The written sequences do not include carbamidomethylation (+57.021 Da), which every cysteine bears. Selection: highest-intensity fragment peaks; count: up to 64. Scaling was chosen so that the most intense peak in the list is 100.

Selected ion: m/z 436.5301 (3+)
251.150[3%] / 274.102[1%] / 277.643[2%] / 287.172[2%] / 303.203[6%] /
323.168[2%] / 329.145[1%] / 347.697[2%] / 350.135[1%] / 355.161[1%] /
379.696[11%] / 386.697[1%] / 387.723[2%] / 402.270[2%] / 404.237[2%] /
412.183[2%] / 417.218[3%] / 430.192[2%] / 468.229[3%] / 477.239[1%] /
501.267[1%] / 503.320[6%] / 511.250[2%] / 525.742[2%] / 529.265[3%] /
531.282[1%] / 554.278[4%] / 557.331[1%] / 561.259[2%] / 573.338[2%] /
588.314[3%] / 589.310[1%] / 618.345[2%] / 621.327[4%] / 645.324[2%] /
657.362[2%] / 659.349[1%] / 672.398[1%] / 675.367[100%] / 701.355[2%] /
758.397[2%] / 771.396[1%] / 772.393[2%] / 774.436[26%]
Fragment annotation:
417.218 → y4
554.278 → y5 +H
277.643 → y5++
701.355 → y6 +F
772.393 → y7 +A
386.697 → y7++
468.229 → y8++ +Y
525.742 → y9++ +D
561.259 → y10++ +A
ID: GEADYAFHGANR
How sure: fairly confident, 90%
Alternatives: none close
PTMs: none
Chemical formula: C56H78N18O19
Theoretical neutral mass: 1306.5691 Da
Share of listed intensity explained: 10%
Backbone bonds with an ion: 7 of 11
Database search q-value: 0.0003
Protein: succinate dehydrogenase (sdhA, Q1D6J1)
Protein positions: 404-415
Taxon: Myxococcus xanthus
Measured neutral mass: 1306.568 Da
Specificity: one end was not made by the enzyme
Residues the ladder does not order: G1-E2, G9-R12

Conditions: The sample was obtained from Myxococcus xanthus DK 1622. Experimental condition: strain: DK1622 background; material: cells. The proteins were cleaved with trypsin. Fragmentation was carried out by HCD, with Orbitrap Exploris 480 as the instrument.